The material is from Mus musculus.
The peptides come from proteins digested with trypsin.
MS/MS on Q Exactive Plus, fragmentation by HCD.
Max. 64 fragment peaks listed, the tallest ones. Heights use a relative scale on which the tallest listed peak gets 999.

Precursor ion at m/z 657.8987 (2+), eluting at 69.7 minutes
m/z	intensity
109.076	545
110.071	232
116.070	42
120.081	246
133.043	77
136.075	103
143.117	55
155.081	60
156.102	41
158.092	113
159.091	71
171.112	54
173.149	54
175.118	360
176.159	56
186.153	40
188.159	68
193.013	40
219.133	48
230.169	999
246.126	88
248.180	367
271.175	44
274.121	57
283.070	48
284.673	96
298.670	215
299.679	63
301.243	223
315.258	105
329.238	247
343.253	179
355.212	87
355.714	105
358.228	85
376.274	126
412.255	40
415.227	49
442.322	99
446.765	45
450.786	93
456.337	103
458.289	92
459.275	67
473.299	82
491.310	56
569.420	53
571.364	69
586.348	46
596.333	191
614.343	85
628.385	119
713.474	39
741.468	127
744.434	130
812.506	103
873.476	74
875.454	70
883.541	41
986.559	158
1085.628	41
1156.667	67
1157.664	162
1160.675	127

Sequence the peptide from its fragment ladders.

Precursor neutral mass is 1313.783 Da (m/z 657.8987, charge state 2+).

We read the y series from the C-terminus, starting from water plus a proton (19.018):
y1 175.118: +156.100 = R
y? 744.434: +569.316 = a gap, not read here
y? 873.476: +129.042 = E
y? 986.559: +113.083 = L/I
From the last y ion to the whole peptide (MH+): 328.23 = V with the terminal +229.16

b ladder from the N-terminus, baseline proton = 1.007:
b1 329.238: +328.231 = V with the terminal +229.16
b2 442.322: +113.084 = L/I
b3 571.364: +129.042 = E
b4 628.385: +57.021 = G
b5 741.468: +113.083 = L/I
b6 812.506: +71.038 = A
b7 883.541: +71.035 = A

Between the cleavages of b 883.541 and y 175.118, by the precursor mass: 257.14 = tentatively R + T, order unknown

The steps fix [+229.1629]-VLEGLAA(257.14 Da)R, where a mass stands for residues that they leave open. L = Leu or Ile.

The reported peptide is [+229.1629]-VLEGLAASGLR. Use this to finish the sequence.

257.14 = SGL (calculated 257.138)
Calculated mass 1313.787 Da; observed 1313.783 Da.

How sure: 99%
Ion assignments: 175.12 y1, 744.43 y8, 873.48 y9, 986.56 y10, 329.24 b1, 442.32 b2, 571.36 b3, 628.39 b4, 741.47 b5, 812.51 b6, 883.54 b7, 158.09 y1-NH3, 271.18 y2-NH3, 415.23 y4-NH3, 301.24 a1, 713.47 a5, 230.17 whole tag